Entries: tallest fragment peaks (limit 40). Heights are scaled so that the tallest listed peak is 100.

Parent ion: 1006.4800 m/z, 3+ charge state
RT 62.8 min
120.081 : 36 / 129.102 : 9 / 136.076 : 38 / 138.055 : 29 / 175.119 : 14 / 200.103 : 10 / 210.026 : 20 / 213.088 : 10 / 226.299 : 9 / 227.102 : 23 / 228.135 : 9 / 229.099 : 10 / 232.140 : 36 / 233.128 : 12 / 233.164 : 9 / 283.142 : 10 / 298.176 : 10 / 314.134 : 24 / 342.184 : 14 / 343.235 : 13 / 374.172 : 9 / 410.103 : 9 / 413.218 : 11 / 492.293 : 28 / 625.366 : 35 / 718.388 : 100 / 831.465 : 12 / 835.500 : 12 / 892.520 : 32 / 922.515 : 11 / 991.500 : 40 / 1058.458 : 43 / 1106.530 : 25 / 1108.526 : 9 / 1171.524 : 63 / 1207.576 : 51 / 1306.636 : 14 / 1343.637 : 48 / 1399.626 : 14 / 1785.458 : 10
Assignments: 120.081 is immonium F, 136.076 is immonium Y, 175.119 is y1, 200.103 is int. AQ, 227.102 is int. PE, 228.135 is int. QV, 229.099 is int. PM, 232.140 is y2, 342.184 is int. IPM, 374.172 is int. PEF, 492.293 is y4, 718.388 is y6, 831.465 is y7, 991.500 is y8, 1106.530 is y9, 1171.524 is b10, 1207.576 is y10, 1306.636 is y11, 1399.626 is b12
Peptide call: IADYDEVHDIPMIAQVTDC[+57.0215]LPEFIGR
Reliability: probable
Other contenders: none
Calculated mass: 3016.4310 Da
Mass error: -4.3 ppm
Bonds covered: 11 of 25
Species: Homo sapiens

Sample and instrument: In terms of species, the sample is from Homo sapiens. Conditions of this sample: material: ejaculated spermatozoa. Proteolytic enzyme: trypsin. For these spectra the fragmentation method was HCD.